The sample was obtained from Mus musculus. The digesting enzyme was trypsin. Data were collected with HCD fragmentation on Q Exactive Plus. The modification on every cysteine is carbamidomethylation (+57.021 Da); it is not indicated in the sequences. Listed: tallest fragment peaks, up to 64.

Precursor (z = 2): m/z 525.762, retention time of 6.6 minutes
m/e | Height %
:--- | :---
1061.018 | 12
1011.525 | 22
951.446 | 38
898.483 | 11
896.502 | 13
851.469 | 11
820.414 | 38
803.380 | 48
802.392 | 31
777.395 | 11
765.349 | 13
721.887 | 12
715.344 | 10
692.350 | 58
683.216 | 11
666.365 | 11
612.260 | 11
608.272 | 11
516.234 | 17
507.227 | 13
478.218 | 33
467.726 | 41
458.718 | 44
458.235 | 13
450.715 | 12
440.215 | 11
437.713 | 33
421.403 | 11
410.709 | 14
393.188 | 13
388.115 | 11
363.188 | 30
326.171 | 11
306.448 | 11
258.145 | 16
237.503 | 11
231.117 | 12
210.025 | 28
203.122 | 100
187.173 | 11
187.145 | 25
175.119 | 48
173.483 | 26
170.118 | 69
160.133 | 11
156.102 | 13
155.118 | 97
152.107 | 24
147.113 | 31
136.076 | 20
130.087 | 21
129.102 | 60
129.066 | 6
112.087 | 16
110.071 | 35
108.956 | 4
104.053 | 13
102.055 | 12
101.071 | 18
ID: VMQK[+86.0368]DSEK
Assignment confidence: strong
Formula: C43H75N11O17S; Share of listed intensity explained: 40%; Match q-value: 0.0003; Protein: 26S proteasome regulatory subunit 8 (Psmc5, P62196); Protein positions: 390-397; Protein's organism: Mus musculus; Neutral mass: 1049.509 Da
Marked peaks:
ion	m/z
a2	203.122
y1-H2O	129.102
y5	692.350
y6-NH3	803.380
y7	951.446
y6	820.414
y4	478.218
y1	147.113
y6-H2O	802.392
y3	363.188
y1-NH3	130.087
imm(Q)	101.071
y2-H2O	258.145
y6^2	410.709
imm(M)	104.053
b2	231.117
imm(E)	102.055